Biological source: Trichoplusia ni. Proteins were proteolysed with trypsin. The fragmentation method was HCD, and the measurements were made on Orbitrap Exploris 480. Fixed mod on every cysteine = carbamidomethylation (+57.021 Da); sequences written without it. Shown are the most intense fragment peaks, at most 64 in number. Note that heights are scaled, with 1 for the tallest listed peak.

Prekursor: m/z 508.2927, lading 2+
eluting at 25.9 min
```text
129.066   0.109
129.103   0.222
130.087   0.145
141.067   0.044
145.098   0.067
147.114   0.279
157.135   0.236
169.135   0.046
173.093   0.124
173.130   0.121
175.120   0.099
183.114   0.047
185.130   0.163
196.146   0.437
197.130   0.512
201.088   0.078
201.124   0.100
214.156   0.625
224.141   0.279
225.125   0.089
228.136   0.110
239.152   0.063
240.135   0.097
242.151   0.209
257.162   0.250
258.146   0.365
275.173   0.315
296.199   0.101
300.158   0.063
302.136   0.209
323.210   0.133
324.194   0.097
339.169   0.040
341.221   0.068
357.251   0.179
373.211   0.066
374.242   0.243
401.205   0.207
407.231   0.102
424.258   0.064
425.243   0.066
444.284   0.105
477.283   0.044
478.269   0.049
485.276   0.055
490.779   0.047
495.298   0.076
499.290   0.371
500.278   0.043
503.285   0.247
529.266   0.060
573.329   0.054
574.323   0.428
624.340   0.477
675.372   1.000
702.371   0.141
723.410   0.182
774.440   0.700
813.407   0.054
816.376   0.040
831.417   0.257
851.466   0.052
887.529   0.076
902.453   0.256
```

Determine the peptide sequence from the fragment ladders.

For precursor m/z 508.2927 and charge 2+: neutral mass 1014.571 Da.

y fragments, read from the C-terminus, starting with one water and one proton (19.018):
y1 147.114: +128.096 = K
y2 275.173: +128.059 = Q
y3 374.242: +99.069 = V
y4 503.285: +129.043 = E
y5 574.323: +71.038 = A
y6 675.372: +101.049 = T
y7 774.440: +99.068 = V
y8 887.529: +113.089 = L/I
The gap from the last y ion to the whole peptide (MH+) is 128.05, which corresponds to Q

In the b series, reading runs from the N-terminus and begins at a proton (1.007):
b2 242.151: +241.144 = a mass that would fit L/I + Q
b3 341.221: +99.070 = V

So the match is QLVTAEVQK, and its mass works out to 1014.571 Da. Note that the steps do not separate L from I.

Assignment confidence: almost certain
Fragment annotation: y1+ at 147.114; y2+ at 275.173; y3+ at 374.242; y4+ at 503.285; y5+ at 574.323; y6+ at 675.372; y7+ at 774.440; y8+ at 887.529; b2+ at 242.151; b3+ at 341.221; y1-H2O+ at 129.103; y1-NH3+ at 130.087; y2-H2O+ at 257.162; y2-NH3+ at 258.146; y4-H2O+ at 485.276; b2-H2O+ at 224.141; b2-NH3+ at 225.125; b3-H2O+ at 323.210; b3-NH3+ at 324.194; b4-H2O+ at 424.258; b4-NH3+ at 425.243; b5-H2O+ at 495.298; b6-H2O+ at 624.340; b7-H2O+ at 723.410; b8-H2O+ at 851.466; a2+ at 214.156; prec-H2O++ at 499.290; int. TA-CO at 145.098; int. TA at 173.093; int. VT-CO at 173.130; int. VT-H2O at 183.114; int. AE at 201.088; int. VT at 201.124; int. VQ at 228.136; int. AEV at 300.158; int. TAE at 302.136; int. VTAE at 401.205